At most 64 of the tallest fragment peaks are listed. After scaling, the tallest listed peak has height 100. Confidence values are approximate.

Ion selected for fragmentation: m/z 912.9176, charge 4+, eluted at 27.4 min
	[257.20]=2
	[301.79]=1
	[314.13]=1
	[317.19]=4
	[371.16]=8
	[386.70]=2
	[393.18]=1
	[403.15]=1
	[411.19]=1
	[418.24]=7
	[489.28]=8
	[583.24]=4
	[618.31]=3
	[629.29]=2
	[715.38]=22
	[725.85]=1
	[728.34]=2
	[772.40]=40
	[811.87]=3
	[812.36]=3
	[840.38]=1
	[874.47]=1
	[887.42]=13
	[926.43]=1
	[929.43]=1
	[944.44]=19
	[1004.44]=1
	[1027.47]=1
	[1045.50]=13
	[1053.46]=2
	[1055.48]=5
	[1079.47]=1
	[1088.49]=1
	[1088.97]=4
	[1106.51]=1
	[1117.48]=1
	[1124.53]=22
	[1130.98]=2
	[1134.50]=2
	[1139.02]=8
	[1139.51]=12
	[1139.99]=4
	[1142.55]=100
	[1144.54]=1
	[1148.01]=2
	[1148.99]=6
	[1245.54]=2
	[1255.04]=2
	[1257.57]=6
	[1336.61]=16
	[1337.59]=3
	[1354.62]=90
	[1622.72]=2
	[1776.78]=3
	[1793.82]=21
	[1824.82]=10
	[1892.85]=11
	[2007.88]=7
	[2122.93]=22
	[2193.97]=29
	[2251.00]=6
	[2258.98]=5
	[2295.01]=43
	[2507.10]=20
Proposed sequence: KKPTFSNAGSGSGSGSGN[Deamidated]GNVDDATPDPTGDGPEATAAR
Match probability: 90%
Monoisotopic mass: 3647.6208 Da
Matched intensity: 94%
Bond coverage: 22 of 38
Source protein: GAT domain-containing protein (SMACR_05377, A0A8S8ZJ66)
Species: Sordaria macrospora
Measured neutral mass: 3647.641 Da
Order taken from the database: P3-A8, G9-S16, G17-N18, A37-R39
Peak labels: 257.20 b2; 314.13 int TPD; 317.19 y3; 371.16 int DPTG; 386.70 y8++; 411.19 int TPDP; 418.24 y4; 489.28 y5; 583.24 int PDPTGD; 618.31 y6; 629.29 y13++; 715.38 y7; 725.85 b16++; 728.34 y15++; 772.40 y8; 811.87 b18++; 812.36 y17-H2O++; 840.38 b19++; 874.47 b8; 887.42 y9; 926.43 y10-H2O; 944.44 y10; 1004.44 b22++; 1027.47 y11-H2O; 1045.50 y11; 1053.46 b23-NH3++; 1088.49 b24-H2O++; 1088.97 b24-NH3++; 1124.53 y12-H2O; 1134.50 y24-H2O++; 1139.02 b25-H2O++; 1139.51 b25-NH3++; 1142.55 y12; 1148.01 b25++; 1245.54 b27-NH3++; 1257.57 y13; 1336.61 y14-H2O; 1337.59 y14-NH3; 1354.62 y14; 1622.72 b18; 1776.78 b20-NH3; 1793.82 b20; 1824.82 p++; 1892.85 b21; 2007.88 b22; 2122.93 b23; 2193.97 b24; 2295.01 b25; 2507.10 b27

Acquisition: Sample source (organism): Sordaria macrospora. Sample conditions: strain: R19027 (wild type); genotype: wild type; genome: PRJNA391581; material: mycelium; time: 7 days; medium: BMM liquid medium; method: trypsin digestion, pH 8. The enzyme used for digestion was trypsin.